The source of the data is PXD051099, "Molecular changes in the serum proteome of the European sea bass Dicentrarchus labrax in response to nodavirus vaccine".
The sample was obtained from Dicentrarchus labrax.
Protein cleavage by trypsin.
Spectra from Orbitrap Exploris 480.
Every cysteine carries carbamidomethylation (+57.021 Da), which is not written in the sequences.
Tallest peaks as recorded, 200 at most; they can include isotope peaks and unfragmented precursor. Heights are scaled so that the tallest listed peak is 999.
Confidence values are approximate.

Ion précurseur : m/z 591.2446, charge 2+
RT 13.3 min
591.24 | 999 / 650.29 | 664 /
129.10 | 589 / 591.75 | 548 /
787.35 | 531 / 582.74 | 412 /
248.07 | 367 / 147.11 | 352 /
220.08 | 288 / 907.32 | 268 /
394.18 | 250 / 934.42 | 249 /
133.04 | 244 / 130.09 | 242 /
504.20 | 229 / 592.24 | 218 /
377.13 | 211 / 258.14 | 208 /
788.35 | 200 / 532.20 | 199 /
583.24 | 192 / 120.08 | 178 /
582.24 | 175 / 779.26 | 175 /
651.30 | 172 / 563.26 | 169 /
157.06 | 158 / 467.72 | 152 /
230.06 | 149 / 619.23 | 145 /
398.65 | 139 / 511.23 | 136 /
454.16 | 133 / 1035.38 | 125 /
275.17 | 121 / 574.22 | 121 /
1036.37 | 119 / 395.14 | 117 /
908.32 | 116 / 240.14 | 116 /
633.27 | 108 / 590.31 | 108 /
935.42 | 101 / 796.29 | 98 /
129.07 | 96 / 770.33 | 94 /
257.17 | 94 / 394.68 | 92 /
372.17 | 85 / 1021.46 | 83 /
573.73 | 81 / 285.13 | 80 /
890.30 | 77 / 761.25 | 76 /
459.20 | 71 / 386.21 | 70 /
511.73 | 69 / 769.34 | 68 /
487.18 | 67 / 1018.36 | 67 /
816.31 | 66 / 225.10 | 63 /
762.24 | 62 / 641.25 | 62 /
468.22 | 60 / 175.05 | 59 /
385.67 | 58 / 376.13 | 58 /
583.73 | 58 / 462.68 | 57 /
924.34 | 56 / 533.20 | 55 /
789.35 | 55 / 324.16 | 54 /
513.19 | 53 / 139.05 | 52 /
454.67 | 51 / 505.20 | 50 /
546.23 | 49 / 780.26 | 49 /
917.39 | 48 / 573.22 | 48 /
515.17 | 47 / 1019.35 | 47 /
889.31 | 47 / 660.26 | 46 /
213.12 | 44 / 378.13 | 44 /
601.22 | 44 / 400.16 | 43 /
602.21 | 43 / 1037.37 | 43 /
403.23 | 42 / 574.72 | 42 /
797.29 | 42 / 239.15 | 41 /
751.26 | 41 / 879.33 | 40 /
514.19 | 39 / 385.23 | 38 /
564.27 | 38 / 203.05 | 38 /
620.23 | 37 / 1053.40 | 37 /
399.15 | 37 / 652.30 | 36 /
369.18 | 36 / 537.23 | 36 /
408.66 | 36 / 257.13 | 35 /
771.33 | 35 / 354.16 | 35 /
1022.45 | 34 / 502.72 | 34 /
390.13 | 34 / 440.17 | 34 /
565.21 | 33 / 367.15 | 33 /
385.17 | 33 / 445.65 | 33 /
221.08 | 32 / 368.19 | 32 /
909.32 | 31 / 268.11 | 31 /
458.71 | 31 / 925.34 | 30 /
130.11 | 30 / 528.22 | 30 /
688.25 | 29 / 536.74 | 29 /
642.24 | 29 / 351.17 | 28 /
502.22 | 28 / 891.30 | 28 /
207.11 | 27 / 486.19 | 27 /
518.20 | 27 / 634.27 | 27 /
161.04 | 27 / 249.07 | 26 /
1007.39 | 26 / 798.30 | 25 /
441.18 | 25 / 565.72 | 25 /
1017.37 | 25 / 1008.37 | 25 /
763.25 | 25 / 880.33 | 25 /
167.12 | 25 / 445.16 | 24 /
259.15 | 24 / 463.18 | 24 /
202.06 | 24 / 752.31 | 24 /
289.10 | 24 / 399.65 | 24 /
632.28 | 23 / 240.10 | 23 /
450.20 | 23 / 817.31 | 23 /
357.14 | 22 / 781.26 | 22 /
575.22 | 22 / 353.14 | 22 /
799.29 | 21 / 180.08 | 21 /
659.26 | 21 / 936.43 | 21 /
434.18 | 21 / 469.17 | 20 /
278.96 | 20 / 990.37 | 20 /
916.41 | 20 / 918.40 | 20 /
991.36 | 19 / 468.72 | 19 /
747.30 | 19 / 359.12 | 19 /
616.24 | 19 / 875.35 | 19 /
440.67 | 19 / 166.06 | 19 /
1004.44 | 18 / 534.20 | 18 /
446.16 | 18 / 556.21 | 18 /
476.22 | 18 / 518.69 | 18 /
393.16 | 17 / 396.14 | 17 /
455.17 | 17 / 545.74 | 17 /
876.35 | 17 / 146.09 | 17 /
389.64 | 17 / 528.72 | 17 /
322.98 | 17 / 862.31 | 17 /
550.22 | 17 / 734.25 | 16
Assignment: CSFHSCQQK (0.99)
Theoretical neutral mass: 1180.4754 Da | Observed mass: 1180.475 Da
Annotation: 147.11 y1; 275.17 y2; 403.23 y3; 563.26 y4; 650.29 y5; 787.35 y6; 394.18 y6^2; 934.42 y7; 467.72 y7^2; 1021.46 y8; 511.23 y8^2; 248.07 b2; 395.14 b3; 532.20 b4; 619.23 b5; 779.26 b6; 390.13 b6^2; 907.32 b7; 454.16 b7^2; 1035.38 b8; 518.20 b8^2; 129.10 y1-H2O; 130.09 y1-NH3; 258.14 y2-NH3; 386.21 y3-NH3; 546.23 y4-NH3; 632.28 y5-H2O; 633.27 y5-NH3; 769.34 y6-H2O; 770.33 y6-NH3; 385.67 y6-NH3^2; 916.41 y7-H2O; 917.39 y7-NH3; 458.71 y7-H2O^2; 459.20 y7-NH3^2; 1004.44 y8-NH3; 502.22 y8-H2O^2; 502.72 y8-NH3^2; 230.06 b2-H2O; 377.13 b3-H2O; 601.22 b5-H2O; 761.25 b6-H2O; 889.31 b7-H2O; 890.30 b7-NH3; 445.16 b7-H2O^2; 445.65 b7-NH3^2; 1017.37 b8-H2O; 1018.36 b8-NH3; 133.04 a1; 220.08 a2; 367.15 a3; 504.20 a4; 879.33 a7; 1007.39 a8; 582.24 prec-H2O^2; 582.74 prec-NH3^2; 225.10 internal HS; 285.13 internal FH; 289.10 internal CQ; 354.16 internal SFH-H2O; 372.17 internal SFH; 376.13 internal SCQ; 513.19 internal HSCQ; 120.08 imm F; 130.11 y1-H2O iso1; 249.07 b2 iso1; 259.15 y2-NH3 iso1; 378.13 b3-H2O iso1; 394.68 y6^2 iso1; 396.14 b3 iso1; 446.16 b7-NH3^2 iso1; 454.67 b7^2 iso1; 455.17 b7^2 iso2; 468.22 y7^2 iso1; 468.72 y7^2 iso2; 505.20 a4 iso1; 511.73 y8^2 iso1; 518.69 b8^2 iso1; 533.20 b4 iso1; 534.20 b4 iso2; 564.27 y4 iso1; 583.24 prec-NH3^2 iso1; 583.73 prec-NH3^2 iso2; 620.23 b5 iso1; 634.27 y5-NH3 iso1; 651.30 y5 iso1; 652.30 y5 iso2; 780.26 b6 iso1; 781.26 b6 iso2; 788.35 y6 iso1; 880.33 a7 iso1; 891.30 b7-NH3 iso1; 908.32 b7 iso1; 935.42 y7 iso1; 936.43 y7 iso2; 1019.35 b8-NH3 iso1; 1022.45 y8 iso1; 1036.37 b8 iso1; 1037.37 b8 iso2